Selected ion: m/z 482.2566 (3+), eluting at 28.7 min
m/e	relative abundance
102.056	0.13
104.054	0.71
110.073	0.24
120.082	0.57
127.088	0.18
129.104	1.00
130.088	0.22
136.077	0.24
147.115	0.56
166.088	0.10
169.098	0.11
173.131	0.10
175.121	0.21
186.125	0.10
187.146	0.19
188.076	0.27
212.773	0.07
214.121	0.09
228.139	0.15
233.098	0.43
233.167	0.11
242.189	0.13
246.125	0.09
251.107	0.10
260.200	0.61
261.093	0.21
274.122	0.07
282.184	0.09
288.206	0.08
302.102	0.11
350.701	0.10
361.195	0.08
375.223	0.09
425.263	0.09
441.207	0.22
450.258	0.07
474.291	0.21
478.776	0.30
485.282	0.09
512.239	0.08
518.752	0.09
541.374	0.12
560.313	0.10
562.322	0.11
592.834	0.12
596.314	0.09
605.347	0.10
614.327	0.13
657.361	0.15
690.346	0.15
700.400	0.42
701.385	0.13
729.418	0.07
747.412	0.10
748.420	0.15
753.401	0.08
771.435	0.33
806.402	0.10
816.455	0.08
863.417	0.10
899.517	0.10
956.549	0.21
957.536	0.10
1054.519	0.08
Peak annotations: y1 +K = 147.115 | y2 +I = 260.200 | y3 +D = 375.223 | y4 +V = 474.291 | y6 +PE = 700.400 | y6^2 = 350.701 | y7 +A = 771.435 | y8 +K = 899.517 | y8^2 = 450.258 | y11^2 +GDL = 592.834 | y12^2 +E = 657.361 | b2 +ME = 261.093 | y1-H2O = 129.104 | y1-NH3 = 130.088 | y2-H2O = 242.189 | y7-H2O = 753.401 | a2 = 233.098 | int(EGD) = 302.102 | imm(E) = 102.056 | imm(M) = 104.054
Leading candidate: MEGDLKAPEVDIK [99%]
Modifications: none
Elemental formula: C62H105N15O22S
Error: +13.9 ppm
Explained intensity: 49%
Cleavages seen: 9 of 12
Taxon: Homo sapiens

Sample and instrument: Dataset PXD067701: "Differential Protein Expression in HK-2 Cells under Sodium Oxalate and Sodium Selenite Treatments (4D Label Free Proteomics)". The sample was sourced from Homo sapiens. Human proximal tubular HK-2 cells were exposed to sodium oxalate (with sodium selenite also studied) to investigate oxalate-induced injury and ferroptosis by label-free proteomics. These runs hold untreated HK-2 cells and sodium oxalate-treated cells, three replicates each. Sample details: strain: HK-2; material: cells. The protease used was trypsin. The measurements used Q Exactive as the mass spectrometer and HCD for fragmentation.